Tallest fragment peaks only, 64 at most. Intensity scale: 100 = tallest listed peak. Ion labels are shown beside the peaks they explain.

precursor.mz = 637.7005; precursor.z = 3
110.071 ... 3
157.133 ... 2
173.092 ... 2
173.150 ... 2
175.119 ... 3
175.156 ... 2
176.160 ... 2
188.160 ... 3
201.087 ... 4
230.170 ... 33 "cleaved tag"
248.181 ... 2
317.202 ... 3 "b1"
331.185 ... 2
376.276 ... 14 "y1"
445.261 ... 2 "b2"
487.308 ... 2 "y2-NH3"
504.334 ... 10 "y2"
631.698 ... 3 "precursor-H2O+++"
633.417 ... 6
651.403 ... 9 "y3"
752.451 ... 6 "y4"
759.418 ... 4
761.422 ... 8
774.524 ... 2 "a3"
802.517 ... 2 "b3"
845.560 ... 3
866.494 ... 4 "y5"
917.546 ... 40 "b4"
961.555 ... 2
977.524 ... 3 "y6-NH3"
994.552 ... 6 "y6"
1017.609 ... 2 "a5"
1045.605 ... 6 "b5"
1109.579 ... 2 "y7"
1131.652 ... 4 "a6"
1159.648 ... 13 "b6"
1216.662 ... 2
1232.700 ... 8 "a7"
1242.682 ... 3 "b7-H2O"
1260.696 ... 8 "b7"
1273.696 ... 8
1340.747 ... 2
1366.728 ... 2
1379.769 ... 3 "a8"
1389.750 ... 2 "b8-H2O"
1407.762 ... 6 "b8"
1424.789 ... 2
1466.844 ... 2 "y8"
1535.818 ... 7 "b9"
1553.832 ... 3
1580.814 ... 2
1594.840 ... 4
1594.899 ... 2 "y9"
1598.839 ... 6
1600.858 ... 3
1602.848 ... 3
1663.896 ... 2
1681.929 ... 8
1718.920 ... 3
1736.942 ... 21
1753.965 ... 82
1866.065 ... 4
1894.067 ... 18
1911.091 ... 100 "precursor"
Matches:
- (tmt)-SQK(tmt)DQNTFQK(tmt) (0.99)
Modified residues: a TMT 6/10/11-plex tag on the N-terminus, a TMT 6/10/11-plex tag on K3 and a TMT 6/10/11-plex tag on K10
Error: -1.7 ppm
Explained intensity: 58%
Cleavages seen: 9 of 9
Species: Homo sapiens
Residues whose order the peaks leave open: none

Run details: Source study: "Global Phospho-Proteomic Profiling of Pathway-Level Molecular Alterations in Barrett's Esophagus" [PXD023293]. The biological material was derived from Homo sapiens. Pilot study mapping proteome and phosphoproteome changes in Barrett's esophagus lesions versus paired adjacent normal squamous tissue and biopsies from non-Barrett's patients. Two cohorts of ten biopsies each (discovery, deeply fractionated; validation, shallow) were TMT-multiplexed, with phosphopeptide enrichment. The sample: material: esophageal biopsy; multiplexed: Barrett's esophagus, paired adjacent normal and non-Barrett's control biopsies. The digestion used trypsin. Note that the instrument was Q Exactive HF-X. Charge deconvolution was applied to those fragments whose charge was readable.